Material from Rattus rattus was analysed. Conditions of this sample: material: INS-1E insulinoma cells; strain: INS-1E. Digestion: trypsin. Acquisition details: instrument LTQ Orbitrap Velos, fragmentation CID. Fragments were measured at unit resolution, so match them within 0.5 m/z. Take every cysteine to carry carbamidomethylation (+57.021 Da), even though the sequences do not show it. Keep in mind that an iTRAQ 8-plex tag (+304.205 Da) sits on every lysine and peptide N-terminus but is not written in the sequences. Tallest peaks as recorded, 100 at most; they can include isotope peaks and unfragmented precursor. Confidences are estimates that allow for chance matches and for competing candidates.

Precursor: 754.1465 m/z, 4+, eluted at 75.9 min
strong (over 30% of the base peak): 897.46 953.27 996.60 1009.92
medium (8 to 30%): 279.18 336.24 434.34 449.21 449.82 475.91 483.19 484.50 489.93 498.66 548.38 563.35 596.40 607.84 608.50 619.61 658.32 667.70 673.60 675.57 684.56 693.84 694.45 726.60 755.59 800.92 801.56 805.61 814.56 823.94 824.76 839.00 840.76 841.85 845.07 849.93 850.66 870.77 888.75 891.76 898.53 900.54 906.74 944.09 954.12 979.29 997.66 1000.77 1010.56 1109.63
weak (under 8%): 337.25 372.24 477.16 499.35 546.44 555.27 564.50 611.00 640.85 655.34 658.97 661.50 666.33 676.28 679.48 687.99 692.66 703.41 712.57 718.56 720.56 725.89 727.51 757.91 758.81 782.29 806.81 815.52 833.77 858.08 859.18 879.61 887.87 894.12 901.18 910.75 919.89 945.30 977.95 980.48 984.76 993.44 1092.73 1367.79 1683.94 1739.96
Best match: EEYNGVIEEFLATGEKLFGPY
Confidence in the match: 0.99
PTMs: only the fixed ones; Theoretical neutral mass: 3012.5582 Da; Error: -0.4 ppm; Bonds covered: 15 of 20; Protein: Aminopeptidase B (Rnpep, O09175); Residues: 261-281; Precursor neutral mass: 3012.557 Da; Specificity: one end was not made by the enzyme
Annotation: 279.18: y2; 336.24: y3; 434.34: b1; 483.19: y4; 563.35: b2; 564.50: b2 isotope; 596.40: y5; 607.84: y8++; 684.56: b9++; 693.84: y10++; 757.91: b10++; 805.61: b11-H2O++; 814.56: b11++; 823.94: y12++; 849.93: b12++; 888.75: y13++; 897.46: b5; 898.53: b5 isotope; 900.54: b13++; 944.09: y14-H2O++; 953.27: y14++; 996.60: b6; 997.66: b6 isotope; 1000.77: y15-H2O++; 1009.92: y15++; 1010.56: y6-H2O; 1109.63: b7; 1367.79: b9